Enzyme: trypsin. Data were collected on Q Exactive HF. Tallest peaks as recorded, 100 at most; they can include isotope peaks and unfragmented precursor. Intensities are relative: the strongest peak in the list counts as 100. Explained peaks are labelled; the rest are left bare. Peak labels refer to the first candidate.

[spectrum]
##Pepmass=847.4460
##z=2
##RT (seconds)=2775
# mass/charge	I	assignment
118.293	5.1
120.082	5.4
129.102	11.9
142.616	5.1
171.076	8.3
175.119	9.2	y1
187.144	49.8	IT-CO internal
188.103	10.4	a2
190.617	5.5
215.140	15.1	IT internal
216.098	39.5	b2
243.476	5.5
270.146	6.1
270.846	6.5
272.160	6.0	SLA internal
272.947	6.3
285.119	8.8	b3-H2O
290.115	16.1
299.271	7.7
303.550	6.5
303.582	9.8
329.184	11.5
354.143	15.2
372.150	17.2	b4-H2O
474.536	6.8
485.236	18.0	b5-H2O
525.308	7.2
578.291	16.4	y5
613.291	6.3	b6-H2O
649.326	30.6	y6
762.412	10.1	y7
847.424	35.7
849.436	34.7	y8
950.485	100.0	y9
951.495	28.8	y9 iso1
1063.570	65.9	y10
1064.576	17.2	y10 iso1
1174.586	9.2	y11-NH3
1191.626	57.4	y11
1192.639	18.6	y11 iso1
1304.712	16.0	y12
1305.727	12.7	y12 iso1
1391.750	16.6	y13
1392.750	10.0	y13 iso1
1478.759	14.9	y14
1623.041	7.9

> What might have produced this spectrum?
NTSSLQITSLANSTTR
Estimated probability: 90%

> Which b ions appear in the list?
b2.